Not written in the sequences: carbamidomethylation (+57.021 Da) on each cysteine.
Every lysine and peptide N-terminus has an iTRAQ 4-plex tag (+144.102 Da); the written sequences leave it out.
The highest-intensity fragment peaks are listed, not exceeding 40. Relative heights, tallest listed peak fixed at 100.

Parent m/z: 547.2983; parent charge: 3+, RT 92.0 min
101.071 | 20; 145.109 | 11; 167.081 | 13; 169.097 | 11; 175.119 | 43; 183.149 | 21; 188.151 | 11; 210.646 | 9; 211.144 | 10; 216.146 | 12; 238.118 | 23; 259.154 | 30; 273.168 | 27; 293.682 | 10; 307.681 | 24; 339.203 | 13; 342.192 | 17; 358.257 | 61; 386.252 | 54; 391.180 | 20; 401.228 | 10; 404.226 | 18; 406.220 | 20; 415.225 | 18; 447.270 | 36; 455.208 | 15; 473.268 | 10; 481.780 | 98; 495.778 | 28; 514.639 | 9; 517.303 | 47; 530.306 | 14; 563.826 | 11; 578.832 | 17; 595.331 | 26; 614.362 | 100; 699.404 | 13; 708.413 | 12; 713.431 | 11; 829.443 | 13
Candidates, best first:
- AGLPPS[+79.9663]PALPRPSR (confidence 99%)
Elemental formula: C67[13C]3H119N21[15N]O21P
Theoretical neutral mass: 1638.8729 Da
Mass error: +0.1 ppm
Intensity explained: 49%
Bonds covered: 5 of 13
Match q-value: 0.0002
Source protein: Synaptopodin (Synpo, Q8CC35)
Location: 849-862
Observed mass: 1638.873 Da
Order taken from the database: P4-S6, P7-S13
Fragment annotation: y1 175.119; y8++ 447.270; b1 216.146; b2 273.168; b3 386.252; y5-NH3 595.331; y6-NH3 708.413; y9-H3PO4++ 481.780; y10-H3PO4++ 530.306; y11-H3PO4++ 578.832; a1 188.151; a3 358.257; p-H3PO4+++ 514.639; int. PA 169.097; int. LP-CO 183.149; int. LP 211.144; cleaved tag 145.109

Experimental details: Sample species: Mus musculus. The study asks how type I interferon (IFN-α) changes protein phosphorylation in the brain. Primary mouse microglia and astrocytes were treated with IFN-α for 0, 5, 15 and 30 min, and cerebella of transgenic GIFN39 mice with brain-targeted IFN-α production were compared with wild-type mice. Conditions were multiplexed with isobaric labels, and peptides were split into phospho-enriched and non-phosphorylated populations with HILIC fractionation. Sample details: material: primary astrocytes; extract: singly phosphorylated peptides; fraction: 2. Protease used: trypsin. Acquisition was done on Q Exactive.